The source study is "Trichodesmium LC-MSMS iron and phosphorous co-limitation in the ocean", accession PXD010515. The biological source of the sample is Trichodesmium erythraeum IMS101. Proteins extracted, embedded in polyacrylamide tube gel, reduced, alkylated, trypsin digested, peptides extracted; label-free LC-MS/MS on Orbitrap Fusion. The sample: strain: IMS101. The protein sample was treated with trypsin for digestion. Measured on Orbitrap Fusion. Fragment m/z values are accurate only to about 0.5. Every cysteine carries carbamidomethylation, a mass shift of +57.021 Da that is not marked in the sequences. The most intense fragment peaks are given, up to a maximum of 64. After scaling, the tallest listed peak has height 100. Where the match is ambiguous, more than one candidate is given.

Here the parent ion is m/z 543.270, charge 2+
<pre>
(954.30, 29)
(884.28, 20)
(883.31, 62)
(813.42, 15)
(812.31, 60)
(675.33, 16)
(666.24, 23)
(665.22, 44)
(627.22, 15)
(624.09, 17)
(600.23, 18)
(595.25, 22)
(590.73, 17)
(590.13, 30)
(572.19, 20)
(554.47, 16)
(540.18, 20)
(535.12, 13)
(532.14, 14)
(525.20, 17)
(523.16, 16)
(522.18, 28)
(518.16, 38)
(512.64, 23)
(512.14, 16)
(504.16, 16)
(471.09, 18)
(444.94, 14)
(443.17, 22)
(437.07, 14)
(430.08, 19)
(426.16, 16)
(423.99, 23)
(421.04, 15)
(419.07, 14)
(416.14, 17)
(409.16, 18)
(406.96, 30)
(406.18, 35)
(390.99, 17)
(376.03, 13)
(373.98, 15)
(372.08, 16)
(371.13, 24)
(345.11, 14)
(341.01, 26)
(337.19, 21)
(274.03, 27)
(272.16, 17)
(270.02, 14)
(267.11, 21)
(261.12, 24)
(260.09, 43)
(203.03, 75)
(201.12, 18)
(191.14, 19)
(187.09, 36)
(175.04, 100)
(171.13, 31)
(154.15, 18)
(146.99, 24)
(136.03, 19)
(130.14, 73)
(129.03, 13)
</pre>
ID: MAAFFEELK (firm, 99%)
PTMs: none; Chemical formula: C51H76N10O14S; Theoretical neutral mass: 1084.5263 Da; Matched intensity: 40%; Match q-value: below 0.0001; Species: Trichodesmium erythraeum
Peak assignments:
- 129.03: y1-H2O
- 146.99: y1
- 175.04: a2
- 203.03: b2
- 260.09: y2
- 274.03: b3
- 371.13: y3-H2O
- 421.04: b4
- 518.16: y4
- 540.18: a5
- 665.22: y5
- 666.24: y5 13C
- 812.31: y6
- 813.42: y6 13C
- 883.31: y7
- 884.28: y7 13C
- 954.30: y8